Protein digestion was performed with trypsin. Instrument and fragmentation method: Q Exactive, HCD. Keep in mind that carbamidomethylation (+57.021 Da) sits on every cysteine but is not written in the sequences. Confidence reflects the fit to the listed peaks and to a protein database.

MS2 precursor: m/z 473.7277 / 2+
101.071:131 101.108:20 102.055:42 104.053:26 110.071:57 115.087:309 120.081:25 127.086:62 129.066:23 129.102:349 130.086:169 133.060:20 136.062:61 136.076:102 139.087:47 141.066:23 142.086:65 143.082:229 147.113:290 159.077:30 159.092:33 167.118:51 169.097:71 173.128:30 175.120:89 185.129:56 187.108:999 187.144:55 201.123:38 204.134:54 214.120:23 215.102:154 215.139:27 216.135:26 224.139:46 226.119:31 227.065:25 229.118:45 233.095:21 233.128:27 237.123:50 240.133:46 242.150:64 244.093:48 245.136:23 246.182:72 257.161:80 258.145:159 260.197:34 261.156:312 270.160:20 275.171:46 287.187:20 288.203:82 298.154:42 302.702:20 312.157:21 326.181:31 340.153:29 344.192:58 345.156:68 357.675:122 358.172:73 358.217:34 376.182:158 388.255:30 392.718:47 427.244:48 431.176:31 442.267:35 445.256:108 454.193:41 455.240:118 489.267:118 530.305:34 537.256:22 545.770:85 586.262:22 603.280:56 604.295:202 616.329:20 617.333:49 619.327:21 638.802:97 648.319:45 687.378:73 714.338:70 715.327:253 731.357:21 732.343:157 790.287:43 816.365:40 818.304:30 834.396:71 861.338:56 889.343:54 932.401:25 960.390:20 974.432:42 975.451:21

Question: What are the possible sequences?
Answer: DVQDLDGGK - 0.99

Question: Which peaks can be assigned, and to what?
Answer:
m/z 101.071: Q immonium
m/z 101.108: K immonium
m/z 129.102: y1-H2O+
m/z 130.086: y1-NH3+
m/z 147.113: y1+
m/z 187.108: a2+
m/z 204.134: y2+
m/z 215.102: b2+
m/z 245.136: y5++
m/z 261.156: y3+
m/z 357.675: y7-H2O++
m/z 358.172: y4-H2O+
m/z 376.182: y4+
m/z 489.267: y5+
m/z 604.295: y6+
m/z 714.338: y7-H2O+
m/z 715.327: y7-NH3+